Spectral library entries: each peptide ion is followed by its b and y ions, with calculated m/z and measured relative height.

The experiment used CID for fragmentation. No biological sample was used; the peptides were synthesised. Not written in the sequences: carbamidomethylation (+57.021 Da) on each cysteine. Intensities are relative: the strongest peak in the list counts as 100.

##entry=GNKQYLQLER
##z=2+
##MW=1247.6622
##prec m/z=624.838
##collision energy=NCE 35
MZ, RelativeIntensity, label
300.167, 8, b_3
304.162, 9, y_2
411.229, 12, y_6^2+
417.246, 19, y_3
428.225, 23, b_4
539.306, 67, y_8^2+
545.304, 35, y_4
591.289, 13, b_5
596.328, 9, y_9^2+
658.388, 41, y_5
704.373, 12, b_6
821.452, 96, y_6
832.431, 6, b_7
945.515, 6, b_8
949.510, 100, y_7
1074.558, 10, b_9
1077.605, 4, y_8

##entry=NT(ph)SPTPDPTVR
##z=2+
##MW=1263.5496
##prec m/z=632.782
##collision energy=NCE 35
MZ, RelativeIntensity, label
296.064, 23, b_2
383.096, 10, b_3
441.738, 8, y_8^2+
472.288, 47, y_4
485.254, 15, y_9^2+
575.761, 4, y_10^2+
581.197, 15, b_5
587.315, 2, y_5
678.249, 1, b_6
684.367, 43, y_6
785.415, 5, y_7
793.276, 19, b_7
882.468, 100, y_8
890.329, 1, b_8
969.500, 11, y_9
1090.445, 3, b_10

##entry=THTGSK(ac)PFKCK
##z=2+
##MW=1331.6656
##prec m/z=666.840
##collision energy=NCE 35
MZ, RelativeIntensity, label
239.114, 48, b_2
242.611, 1, b_5^2+
307.143, 19, y_2
340.162, 11, b_3
397.183, 2, b_4
425.236, 14, y_6^2+
435.238, 9, y_3
449.725, 3, b_8^2+
468.752, 1, y_7^2+
484.215, 3, b_5
497.263, 2, y_8^2+
513.772, 12, b_9^2+
547.787, 18, y_9^2+
582.307, 2, y_4
593.787, 34, b_10^2+
616.316, 12, y_10^2+
654.321, 28, b_6
679.360, 44, y_5
849.465, 10, y_6
898.442, 10, b_8
936.497, 9, y_7
993.519, 58, y_8
1026.537, 34, b_9
1094.566, 100, y_9
1186.567, 13, b_10

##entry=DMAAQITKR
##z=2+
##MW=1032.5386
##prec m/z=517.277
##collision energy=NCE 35
MZ, RelativeIntensity, label
175.119, 29, y_1
247.075, 29, b_2
303.214, 18, y_2
318.112, 29, b_3
323.206, 14, y_5^2+
358.724, 37, y_6^2+
389.149, 32, b_4
394.243, 100, y_7^2+
404.262, 35, y_3
430.221, 11, b_8^2+
459.763, 93, y_8^2+
630.292, 16, b_6
645.404, 89, y_5
716.441, 73, y_6
731.339, 9, b_7
787.478, 62, y_7
859.434, 6, b_8

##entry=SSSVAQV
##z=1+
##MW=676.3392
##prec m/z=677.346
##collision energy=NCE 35
MZ, RelativeIntensity, label
246.145, 14, y_2
262.103, 13, b_3
317.182, 21, y_3
361.172, 9, b_4
416.250, 9, y_4
432.209, 24, b_5
503.282, 19, y_5
560.267, 100, b_6
590.314, 2, y_6

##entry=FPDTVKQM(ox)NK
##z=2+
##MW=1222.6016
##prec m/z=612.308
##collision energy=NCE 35
MZ, RelativeIntensity, label
261.156, 10, y_2
360.155, 12, b_3
408.191, 12, y_3
432.734, 12, y_7^2+
461.203, 5, b_4
482.234, 19, b_8^2+
490.247, 45, y_8^2+
536.250, 12, y_4
538.774, 100, y_9^2+
560.271, 14, b_5
664.345, 24, y_5
688.366, 10, b_6
763.413, 12, y_6
816.425, 7, b_7
864.461, 21, y_7
963.460, 2, b_8
979.488, 10, y_8
1076.541, 10, y_9
1077.503, 5, b_9

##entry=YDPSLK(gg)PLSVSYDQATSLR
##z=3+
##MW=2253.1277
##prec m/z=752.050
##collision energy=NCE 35
MZ, RelativeIntensity, label
279.098, 19, b_2
288.203, 6, y_2
338.193, 2, y_6^2+
375.235, 25, y_3
376.150, 3, b_3
395.706, 3, y_7^2+
458.232, 2, b_7^2+
463.182, 2, b_4
476.283, 31, y_4
477.238, 45, y_8^2+
514.774, 5, b_8^2+
520.754, 9, y_9^2+
547.320, 24, y_5
558.290, 15, b_9^2+
570.288, 8, y_10^2+
576.266, 51, b_5
607.824, 11, b_10^2+
613.804, 8, y_11^2+
651.340, 31, b_11^2+
670.346, 6, y_12^2+
675.378, 22, y_6
718.873, 65, y_13^2+
732.872, 12, b_12^2+
790.405, 48, y_7
818.404, 35, b_6
839.942, 35, y_14^2+
854.415, 11, b_14^2+
889.933, 14, b_15^2+
896.484, 11, y_15^2+
915.457, 3, b_7
940.000, 28, y_16^2+
953.469, 53, y_8
983.973, 5, b_17^2+
988.526, 100, y_17^2+
1028.541, 7, b_8
1040.501, 39, y_9
1046.039, 5, y_18^2+
1115.573, 5, b_9
1139.569, 5, y_10
1214.642, 5, b_10
1226.601, 3, y_11
1301.674, 5, b_11
1436.738, 1, y_13

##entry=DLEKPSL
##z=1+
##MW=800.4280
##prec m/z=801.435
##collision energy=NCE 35
MZ, RelativeIntensity, label
229.118, 17, b_2
316.187, 23, y_3
358.161, 90, b_3
444.282, 52, y_4
486.256, 34, b_4
573.324, 39, y_5
583.309, 26, b_5
670.341, 62, b_6
686.408, 100, y_6

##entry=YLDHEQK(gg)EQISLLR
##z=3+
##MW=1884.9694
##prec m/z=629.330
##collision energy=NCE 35
MZ, RelativeIntensity, label
201.147, 1, y_3^2+
277.155, 4, b_2
288.203, 7, y_2
365.235, 2, y_6^2+
392.182, 4, b_3
401.287, 12, y_3
429.756, 1, y_7^2+
488.319, 100, y_4
514.743, 15, b_7^2+
529.241, 8, b_4
550.825, 23, y_8^2+
579.265, 32, b_8^2+
601.403, 79, y_5
614.854, 7, y_9^2+
643.294, 28, b_9^2+
658.283, 9, b_5
679.375, 1, y_10^2+
699.836, 67, b_10^2+
729.462, 41, y_6
743.352, 11, b_11^2+
747.905, 14, y_11^2+
786.342, 26, b_6
799.894, 8, b_12^2+
805.418, 31, y_12^2+
856.436, 8, b_13^2+
858.504, 18, y_7
861.960, 3, y_13^2+
1028.480, 5, b_7
1157.522, 5, b_8

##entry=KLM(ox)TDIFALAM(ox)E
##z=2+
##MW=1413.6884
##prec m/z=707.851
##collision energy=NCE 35
MZ, RelativeIntensity, label
295.096, 20, y_2
366.133, 43, y_3
389.222, 2, b_3
468.747, 1, b_8^2+
479.217, 17, y_4
490.269, 2, b_4
525.289, 6, b_9^2+
550.254, 17, y_5
560.807, 22, b_10^2+
605.296, 5, b_5
634.325, 36, b_11^2+
697.323, 11, y_6
718.380, 13, b_6
810.407, 3, y_7
865.449, 23, b_7
925.434, 1, y_8
936.486, 33, b_8
1026.481, 2, y_9
1049.570, 100, b_9
1120.607, 38, b_10
1267.642, 2, b_11